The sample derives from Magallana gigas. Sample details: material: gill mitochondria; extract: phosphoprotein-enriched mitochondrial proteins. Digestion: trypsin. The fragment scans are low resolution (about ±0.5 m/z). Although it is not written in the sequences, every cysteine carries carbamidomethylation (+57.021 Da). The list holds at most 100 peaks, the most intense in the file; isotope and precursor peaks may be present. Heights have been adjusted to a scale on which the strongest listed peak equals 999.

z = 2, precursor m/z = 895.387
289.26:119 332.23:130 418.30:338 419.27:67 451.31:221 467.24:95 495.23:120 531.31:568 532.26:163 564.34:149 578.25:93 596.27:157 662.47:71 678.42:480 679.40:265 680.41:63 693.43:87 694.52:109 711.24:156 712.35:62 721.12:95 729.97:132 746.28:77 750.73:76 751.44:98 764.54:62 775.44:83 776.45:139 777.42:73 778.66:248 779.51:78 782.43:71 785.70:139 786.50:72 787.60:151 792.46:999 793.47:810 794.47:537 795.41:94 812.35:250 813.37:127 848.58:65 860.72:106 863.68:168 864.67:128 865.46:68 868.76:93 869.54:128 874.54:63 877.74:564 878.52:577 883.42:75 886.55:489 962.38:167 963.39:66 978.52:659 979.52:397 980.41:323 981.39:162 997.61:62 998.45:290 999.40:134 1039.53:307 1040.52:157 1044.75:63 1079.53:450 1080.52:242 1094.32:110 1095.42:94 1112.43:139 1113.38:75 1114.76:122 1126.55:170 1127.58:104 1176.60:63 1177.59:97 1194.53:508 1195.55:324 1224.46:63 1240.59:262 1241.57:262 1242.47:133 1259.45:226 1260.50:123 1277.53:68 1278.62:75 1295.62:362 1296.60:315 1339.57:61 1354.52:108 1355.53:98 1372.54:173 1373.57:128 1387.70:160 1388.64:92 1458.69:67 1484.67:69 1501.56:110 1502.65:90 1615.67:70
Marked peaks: 289.26 [y2 +NR], 418.30 [y3 +E], 531.31 [y4 +L], 678.42 [y5 +F], 792.46 [y6 +N], 978.52 [y7 +W], 1079.53 [y8 +T], 1194.53 [y9 +D], 1295.62 [y10 +T], 1458.69 [y11 +Y], 729.97 [y11++], 787.60 [y12++ +D], 332.23 [b3 +SED], 495.23 [b4 +Y], 596.27 [b5 +T], 711.24 [b6 +D], 812.35 [b7 +T], 998.45 [b8 +W], 1112.43 [b9 +N], 1259.45 [b10 +F], 1372.54 [b11 +L], 1501.56 [b12 +E], 1615.67 [b13 +N], 775.44 [y6-NH3], 1176.60 [y9-H2O], 1177.59 [y9-NH3], 1277.53 [y10-H2O], 1278.62 [y10-NH3], 578.25 [b5-H2O], 1241.57 [b10-H2O], 1354.52 [b11-H2O], 1484.67 [b12-NH3], 467.24 [a4], 886.55 [prec-H2O++], 419.27 [y3 iso1], 532.26 [y4 iso1], 679.40 [y5 iso1], 712.35 [b6 iso1], 813.37 [b7 iso1], 979.52 [y7 iso1], 999.40 [b8 iso1], 1080.52 [y8 iso1], 1113.38 [b9 iso1], 1195.55 [y9 iso1], 1260.50 [b10 iso1], 1296.60 [y10 iso1], 1355.53 [b11-H2O iso1], 1373.57 [b11 iso1], 1502.65 [b12 iso1]
Plausible peptides: {"SEDYTDTWNFLENR": "99%"}
Elemental formula: C78H108N20O29 | Monoisotopic mass: 1788.7591 Da | Observed mass: 1788.759 Da